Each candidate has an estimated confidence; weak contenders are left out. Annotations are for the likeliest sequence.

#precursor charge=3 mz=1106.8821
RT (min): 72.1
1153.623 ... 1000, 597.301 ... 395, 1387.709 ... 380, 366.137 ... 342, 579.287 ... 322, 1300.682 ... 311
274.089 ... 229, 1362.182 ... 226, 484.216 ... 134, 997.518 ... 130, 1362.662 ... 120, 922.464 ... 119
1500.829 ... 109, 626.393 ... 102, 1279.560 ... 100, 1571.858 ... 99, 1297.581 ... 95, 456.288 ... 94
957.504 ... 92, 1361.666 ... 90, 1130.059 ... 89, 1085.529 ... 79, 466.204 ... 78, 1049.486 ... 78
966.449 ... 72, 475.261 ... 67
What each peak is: y4 (456.288), y6 (626.393), y9 (957.504), y11 (1153.623), y12 (1300.682), y13 (1387.709), y14 (1500.829), y15 (1571.858), y26++ (1361.666), b5 (484.216), b6 (597.301), b9 (922.464), b19++ (966.449), b5-H2O (466.204), b6-H2O (579.287)
Best candidate: SGTHTLPVESGDM[Oxidation]KGSFALSFPVESDVAPIAR - 90%
PTMs: oxidation on M13
Elemental formula: C145H228N38O49S
Theoretical neutral mass: 3317.6238 Da
Mass error: +0.2 ppm
Share of listed intensity explained: 69%
Cleavages seen: 11 of 31

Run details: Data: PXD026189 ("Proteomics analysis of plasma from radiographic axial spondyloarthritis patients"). The biological material was derived from Homo sapiens. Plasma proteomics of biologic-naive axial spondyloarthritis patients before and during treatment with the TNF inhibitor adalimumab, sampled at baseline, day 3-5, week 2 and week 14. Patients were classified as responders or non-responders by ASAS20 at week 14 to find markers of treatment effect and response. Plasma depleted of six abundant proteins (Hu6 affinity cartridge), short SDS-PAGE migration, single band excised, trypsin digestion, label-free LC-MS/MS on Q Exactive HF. The proteins had been digested by trypsin. The measurements were made on Q Exactive HF.